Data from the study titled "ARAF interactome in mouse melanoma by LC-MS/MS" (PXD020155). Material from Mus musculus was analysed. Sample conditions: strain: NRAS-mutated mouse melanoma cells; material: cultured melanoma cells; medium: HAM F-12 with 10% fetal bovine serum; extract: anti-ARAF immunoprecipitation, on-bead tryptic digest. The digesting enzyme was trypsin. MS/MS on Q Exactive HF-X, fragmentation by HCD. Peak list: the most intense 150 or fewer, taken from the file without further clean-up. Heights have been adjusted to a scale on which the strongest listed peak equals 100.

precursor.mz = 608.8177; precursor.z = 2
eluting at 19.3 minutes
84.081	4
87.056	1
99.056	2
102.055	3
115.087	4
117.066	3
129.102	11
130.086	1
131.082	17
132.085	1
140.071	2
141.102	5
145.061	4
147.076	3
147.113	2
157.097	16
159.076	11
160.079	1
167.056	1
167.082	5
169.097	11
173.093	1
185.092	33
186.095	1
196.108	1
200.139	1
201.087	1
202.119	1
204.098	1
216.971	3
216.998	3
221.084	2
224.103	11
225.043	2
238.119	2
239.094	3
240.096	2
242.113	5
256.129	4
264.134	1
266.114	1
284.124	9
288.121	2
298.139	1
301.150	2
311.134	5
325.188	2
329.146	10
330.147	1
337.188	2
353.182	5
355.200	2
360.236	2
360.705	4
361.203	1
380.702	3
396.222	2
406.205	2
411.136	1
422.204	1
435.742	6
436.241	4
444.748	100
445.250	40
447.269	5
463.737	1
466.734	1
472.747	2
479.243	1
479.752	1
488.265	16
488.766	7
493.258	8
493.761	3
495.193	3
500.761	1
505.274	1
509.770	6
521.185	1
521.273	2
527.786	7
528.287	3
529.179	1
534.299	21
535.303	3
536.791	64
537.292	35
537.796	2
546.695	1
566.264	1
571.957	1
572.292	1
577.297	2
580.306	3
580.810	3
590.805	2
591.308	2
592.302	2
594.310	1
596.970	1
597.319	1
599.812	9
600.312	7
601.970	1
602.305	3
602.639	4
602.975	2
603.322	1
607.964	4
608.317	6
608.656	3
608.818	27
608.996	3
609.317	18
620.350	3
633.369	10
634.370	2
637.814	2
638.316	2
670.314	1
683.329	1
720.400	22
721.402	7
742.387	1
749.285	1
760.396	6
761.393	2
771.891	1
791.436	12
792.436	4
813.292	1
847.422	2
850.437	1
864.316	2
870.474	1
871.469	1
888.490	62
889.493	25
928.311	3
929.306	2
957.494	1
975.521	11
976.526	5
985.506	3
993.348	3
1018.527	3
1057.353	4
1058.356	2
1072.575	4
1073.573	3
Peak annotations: y1 (147.113) | y3 (360.236) | y4 (447.269) | y5 (534.299) | y6 (633.369) | y7 (720.400) | y7++ (360.705) | y8 (791.436) | y8++ (396.222) | y9 (888.490) | y9++ (444.748) | y10 (975.521) | y10++ (488.265) | y11 (1072.575) | y11++ (536.791) | y12++ (580.306) | b2 (145.061) | b3 (242.113) | b4 (329.146) | b8 (683.329) | y1-H2O (129.102) | y1-NH3 (130.086) | y9-H2O (870.474) | y9-NH3 (871.469) | y9-H2O++ (435.742) | y10-NH3++ (479.752) | y11-H2O++ (527.786) | b3-H2O (224.103) | b4-H2O (311.134) | a2 (117.066) | a4 (301.150) | precursor-H2O++ (599.812) | precursor++ (608.818) | AS-CO internal (131.082) | PA-CO internal (141.102) | SP-CO internal (157.097) | AS internal (159.076) | SP-H2O internal (167.082) | PA internal (169.097) | SP internal (185.092) | SPA-H2O internal (238.119) | SPA internal (256.129) | PSPA internal (353.182) | PASV internal (355.200) | K-NH3 immonium (84.081) | AS-CO internal iso1 (132.085) | AS internal iso1 (160.079) | SP internal iso1 (186.095) | b4 iso1 (330.147) | y7++ iso1 (361.203) | y9-H2O++ iso1 (436.241) | y9++ iso1 (445.250) | y10++ iso1 (488.766) | y11-H2O++ iso1 (528.287) | y5 iso1 (535.303) | y11++ iso1 (537.292) | y11++ iso2 (537.796) | y12++ iso1 (580.810) | precursor-H2O++ iso1 (600.312) | precursor++ iso1 (609.317) | y6 iso1 (634.370) | y8 iso1 (792.436) | y9 iso1 (889.493) | y10 iso1 (976.526) | y11 iso1 (1073.573)
Peptide call: GSPSPASVSSGRK (confidence 99%)
Modifications: none
Molecular formula: C49H85N17O19
Monoisotopic mass: 1215.6208 Da
Precursor error: +0.1 ppm
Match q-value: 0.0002
Residues the ladder does not order: G11-R12
Looks chimeric with: AKPAETPAPAHK (2+, m/z 609.34): b2 (200.139) | y6 (620.350) | y7 (721.402) | y8 (850.437) | y10 (1018.527)